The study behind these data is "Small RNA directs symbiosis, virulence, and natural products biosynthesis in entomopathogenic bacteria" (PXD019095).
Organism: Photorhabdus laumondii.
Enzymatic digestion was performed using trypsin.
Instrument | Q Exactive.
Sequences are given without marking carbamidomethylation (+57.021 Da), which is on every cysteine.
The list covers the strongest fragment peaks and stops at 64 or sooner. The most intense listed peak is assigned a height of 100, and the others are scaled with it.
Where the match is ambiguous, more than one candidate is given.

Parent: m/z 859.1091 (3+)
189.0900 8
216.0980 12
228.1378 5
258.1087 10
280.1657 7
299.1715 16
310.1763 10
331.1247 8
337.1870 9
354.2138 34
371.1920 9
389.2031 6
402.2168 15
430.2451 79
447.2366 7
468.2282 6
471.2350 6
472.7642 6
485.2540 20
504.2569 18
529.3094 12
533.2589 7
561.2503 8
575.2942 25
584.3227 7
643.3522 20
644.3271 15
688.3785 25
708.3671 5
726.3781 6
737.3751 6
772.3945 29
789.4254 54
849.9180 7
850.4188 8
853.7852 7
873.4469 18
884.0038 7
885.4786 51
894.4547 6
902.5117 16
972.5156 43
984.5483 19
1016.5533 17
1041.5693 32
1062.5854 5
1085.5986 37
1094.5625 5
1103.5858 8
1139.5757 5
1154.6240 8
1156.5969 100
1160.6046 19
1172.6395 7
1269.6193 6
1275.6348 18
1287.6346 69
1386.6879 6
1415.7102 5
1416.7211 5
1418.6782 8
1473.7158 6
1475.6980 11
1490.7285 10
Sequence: TSSLISHFVISQDGSNLTLAGHYK, secure
PTMs: none | Explained intensity: 49% | Cleavages seen: 18 of 23 | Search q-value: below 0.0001 | Taxon: Photorhabdus laumondii | Neutral mass: 2574.305 Da | Order not fixed by the main ion series: T1-S2, S3-L4, I5-H7, Y23-K24
Ion assignments: 189.0900: b2; 216.0980: int SQ; 228.1378: int NL; 258.1087: b3-H2O; 310.1763: y2; 331.1247: int SQD; 371.1920: b4-H2O; 389.2031: b4; 447.2366: y3; 471.2350: int SHFV; 485.2540: int ISHF; 504.2569: y4; 575.2942: y5; 688.3785: y6; 708.3671: b13²⁺; 726.3781: b7; 772.3945: y7-NH3; 789.4254: y7; 873.4469: b8; 885.4786: y8-NH3; 902.5117: y8; 972.5156: b9; 1016.5533: y9; 1085.5986: b10; 1103.5858: y10; 1154.6240: b11-H2O; 1160.6046: y11; 1172.6395: b11; 1275.6348: y12; 1415.7102: b13; 1416.7211: b13+i; 1490.7285: y14